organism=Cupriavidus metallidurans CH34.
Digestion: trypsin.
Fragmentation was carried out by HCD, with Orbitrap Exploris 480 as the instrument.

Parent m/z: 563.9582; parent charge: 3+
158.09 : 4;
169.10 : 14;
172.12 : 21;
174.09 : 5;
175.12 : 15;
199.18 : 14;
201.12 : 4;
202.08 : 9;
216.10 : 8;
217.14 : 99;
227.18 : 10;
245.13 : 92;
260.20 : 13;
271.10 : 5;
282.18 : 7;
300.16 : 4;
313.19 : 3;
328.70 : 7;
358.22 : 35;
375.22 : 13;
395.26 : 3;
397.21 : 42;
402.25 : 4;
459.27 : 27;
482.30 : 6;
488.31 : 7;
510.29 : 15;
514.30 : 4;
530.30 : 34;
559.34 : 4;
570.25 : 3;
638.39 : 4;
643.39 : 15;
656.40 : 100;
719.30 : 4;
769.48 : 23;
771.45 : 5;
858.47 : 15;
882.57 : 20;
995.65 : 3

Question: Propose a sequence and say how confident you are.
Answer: NSSLGEMISQLAGAGVR, near certain, 99%

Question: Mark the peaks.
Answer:
y6 530.30
y5 459.27
y9 858.47
y1 175.12
y7 643.39
b2 202.08
b3-H2O 271.10
y8 771.45
a2 174.09
b7 719.30
int LGE 300.16
y4 402.25
y1-NH3 158.09
b6-H2O 570.25
Probable second peptide in the scan: MLLIPAIDLK [z=2] - b2 245.13, y2 260.20, b3 358.22, y3 375.22, y4 488.31, y6 656.40, y7 769.48, y8 882.57, y9 995.65